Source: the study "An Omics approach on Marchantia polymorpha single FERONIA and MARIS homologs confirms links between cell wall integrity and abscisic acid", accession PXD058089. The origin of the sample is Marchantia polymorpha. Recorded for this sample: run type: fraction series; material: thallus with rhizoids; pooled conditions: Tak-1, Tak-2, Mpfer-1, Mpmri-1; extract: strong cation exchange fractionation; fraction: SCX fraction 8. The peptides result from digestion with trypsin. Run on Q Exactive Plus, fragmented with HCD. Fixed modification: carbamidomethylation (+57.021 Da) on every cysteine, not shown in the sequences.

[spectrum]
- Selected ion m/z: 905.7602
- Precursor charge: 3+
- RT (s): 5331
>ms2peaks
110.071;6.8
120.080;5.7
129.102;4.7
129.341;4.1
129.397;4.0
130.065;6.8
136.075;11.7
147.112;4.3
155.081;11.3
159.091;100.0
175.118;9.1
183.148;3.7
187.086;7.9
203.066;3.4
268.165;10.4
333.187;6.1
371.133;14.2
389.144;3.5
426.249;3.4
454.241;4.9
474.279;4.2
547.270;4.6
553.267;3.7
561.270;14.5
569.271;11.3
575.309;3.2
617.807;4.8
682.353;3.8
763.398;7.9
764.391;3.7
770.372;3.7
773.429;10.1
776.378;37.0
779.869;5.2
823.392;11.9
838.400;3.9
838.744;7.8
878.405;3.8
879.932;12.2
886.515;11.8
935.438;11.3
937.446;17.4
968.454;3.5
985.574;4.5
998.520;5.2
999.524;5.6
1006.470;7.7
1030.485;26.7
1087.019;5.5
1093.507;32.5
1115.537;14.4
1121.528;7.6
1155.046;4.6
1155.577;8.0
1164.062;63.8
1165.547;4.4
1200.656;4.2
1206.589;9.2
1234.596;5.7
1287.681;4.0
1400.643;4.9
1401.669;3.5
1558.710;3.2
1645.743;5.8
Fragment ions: [(175.118, "y1+"), (333.187, "y3+"), (575.309, "y5+"), (763.398, "y7+"), (878.405, "y8+"), (935.438, "y9+"), (1006.470, "y10+"), (1093.507, "y11+"), (1206.589, "y12+"), (779.869, "y16++"), (823.392, "y17++"), (879.932, "y18++"), (937.446, "y19++"), (1030.485, "y20++"), (1087.019, "y21++"), (1115.537, "y22++"), (1164.062, "y23++"), (776.378, "y23+++"), (838.400, "y24+++"), (203.066, "b2+"), (389.144, "b3+"), (1155.046, "y23-H2O++"), (371.133, "b3-H2O+"), (155.081, "internal-PG"), (268.165, "internal-PGL"), (454.241, "internal-WPGL"), (569.271, "internal-PGLWD"), (682.353, "internal-PGLWDI"), (110.071, "immonium H"), (159.091, "immonium W")]
Best match: DSWPGLWDISSAGHISAGDTSLESAR
ID confidence: secure, 99%
Modified residues: none
Calculated monoisotopic mass: 2714.2572 Da
Error: +0.6 ppm
Bonds covered: 18 of 25
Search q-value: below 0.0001
Stretches of unproven order: D1-S2, S11-H14, T20-S21, L22-E23, S24-A25